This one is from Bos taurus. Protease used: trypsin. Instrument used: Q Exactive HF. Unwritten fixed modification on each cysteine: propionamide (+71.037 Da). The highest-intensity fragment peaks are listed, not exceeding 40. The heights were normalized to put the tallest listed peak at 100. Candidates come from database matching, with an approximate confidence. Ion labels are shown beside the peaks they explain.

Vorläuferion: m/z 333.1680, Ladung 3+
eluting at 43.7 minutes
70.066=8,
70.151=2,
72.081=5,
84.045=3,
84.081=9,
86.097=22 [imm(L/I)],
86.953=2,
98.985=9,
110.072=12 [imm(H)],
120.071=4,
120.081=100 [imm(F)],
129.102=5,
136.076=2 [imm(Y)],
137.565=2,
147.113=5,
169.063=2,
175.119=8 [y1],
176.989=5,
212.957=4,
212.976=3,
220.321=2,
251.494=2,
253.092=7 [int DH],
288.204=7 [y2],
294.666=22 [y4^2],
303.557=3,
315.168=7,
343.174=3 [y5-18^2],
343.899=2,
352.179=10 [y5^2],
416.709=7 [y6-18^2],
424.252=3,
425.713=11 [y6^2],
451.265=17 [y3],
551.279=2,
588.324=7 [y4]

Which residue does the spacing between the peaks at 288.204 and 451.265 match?
It works out to 163.061, which fits tyrosine (Y) (residue mass 163.063).

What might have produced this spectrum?
* FFDHYIR (0.99)

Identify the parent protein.
Kynurenine aminotransferase 1 (KYAT1, A0AAA9TKC4), residues 407 to 413; the same sequence is also encoded elsewhere (other genes: 1).

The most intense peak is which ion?
The ion imm(F) accounts for m/z 120.081: the immonium ion of phenylalanine.

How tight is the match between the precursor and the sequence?
Calculated m/z: 333.1679; error: +0.4 ppm.